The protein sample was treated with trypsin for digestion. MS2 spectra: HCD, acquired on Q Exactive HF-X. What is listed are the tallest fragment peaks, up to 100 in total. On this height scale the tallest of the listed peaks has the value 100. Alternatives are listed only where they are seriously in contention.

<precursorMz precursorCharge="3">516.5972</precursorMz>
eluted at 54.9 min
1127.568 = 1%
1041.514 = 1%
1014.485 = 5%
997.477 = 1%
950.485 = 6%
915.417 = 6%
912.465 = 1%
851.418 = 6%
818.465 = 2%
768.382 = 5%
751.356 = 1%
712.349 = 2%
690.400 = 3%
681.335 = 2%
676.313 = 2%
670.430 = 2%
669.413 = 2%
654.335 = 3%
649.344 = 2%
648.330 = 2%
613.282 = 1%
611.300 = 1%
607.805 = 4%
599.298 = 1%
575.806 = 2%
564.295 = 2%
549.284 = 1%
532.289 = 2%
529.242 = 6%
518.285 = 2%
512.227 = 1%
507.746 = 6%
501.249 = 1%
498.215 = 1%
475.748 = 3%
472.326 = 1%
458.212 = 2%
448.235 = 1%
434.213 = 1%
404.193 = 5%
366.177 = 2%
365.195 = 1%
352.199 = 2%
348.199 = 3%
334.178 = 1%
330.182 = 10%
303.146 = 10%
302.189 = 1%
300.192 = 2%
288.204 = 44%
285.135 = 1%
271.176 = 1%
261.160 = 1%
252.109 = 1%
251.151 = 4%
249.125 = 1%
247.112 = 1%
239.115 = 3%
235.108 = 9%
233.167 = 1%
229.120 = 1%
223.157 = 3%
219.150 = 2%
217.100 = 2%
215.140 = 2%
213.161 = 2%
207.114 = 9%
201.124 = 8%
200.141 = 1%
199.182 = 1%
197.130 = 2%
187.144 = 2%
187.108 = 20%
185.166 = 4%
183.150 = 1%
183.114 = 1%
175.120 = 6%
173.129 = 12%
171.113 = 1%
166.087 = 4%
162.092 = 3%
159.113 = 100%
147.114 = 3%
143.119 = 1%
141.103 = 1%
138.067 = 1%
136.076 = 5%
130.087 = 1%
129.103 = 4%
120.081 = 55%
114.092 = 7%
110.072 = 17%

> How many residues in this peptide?
Number of residues: 13.

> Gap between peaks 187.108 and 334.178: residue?
gap=147.070; residue=phenylalanine (F); residue mass=147.068

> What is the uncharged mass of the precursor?
Taking the proton mass 1.00728 off the m/z and then multiplying by 3 gives 1546.770 Da.

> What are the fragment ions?
  166.09 y1 +F
  303.15 y2 +H
  404.19 y3 +T
  654.34 y5 +HL
  768.38 y6 +N
  915.42 y7 +M(+15.99)
  458.21 y7++
  1014.49 y8 +V
  507.75 y8++
  1127.57 y9 +I
  607.81 y10++ +S
  681.34 y11++ +F
  187.11 b2 +SV
  334.18 b3 +F
  285.14 y2-H2O
  751.36 y6-NH3
  851.42 y7-CH4SO
  950.49 y8-CH4SO
  475.75 y8-CH4SO++
  575.81 y10-CH4SO++
  649.34 y11-CH4SO++
  159.11 a2
  173.13 int SI-CO
  183.11 int SI-H2O
  185.17 int IV-CO
  187.14 int LT-CO
  197.13 int LT-H2O
  201.12 int SI
  207.11 int FS-CO
  213.16 int IV
  215.14 int LT
  223.16 int HL-CO
  235.11 int FS
  239.12 int TH
  247.11 int VM(+15.99)
  251.15 int HL
  252.11 int NH
  300.19 int SIV
  352.20 int HLT
  365.20 int NHL
  498.22 int VM(+15.99)NH
  512.23 int M(+15.99)NHL
  110.07 imm H
  120.08 imm F

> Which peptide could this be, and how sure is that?
SVFSIVM(+15.99)NHLTHF - 99%

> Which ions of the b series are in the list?
b2 and b3.

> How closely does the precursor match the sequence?
The error is +6.2 ppm relative to the theoretical m/z of 516.5940.

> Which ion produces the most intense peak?
m/z 159.113, ion a2, the first 2 residues (SV), charge 1+, minus CO.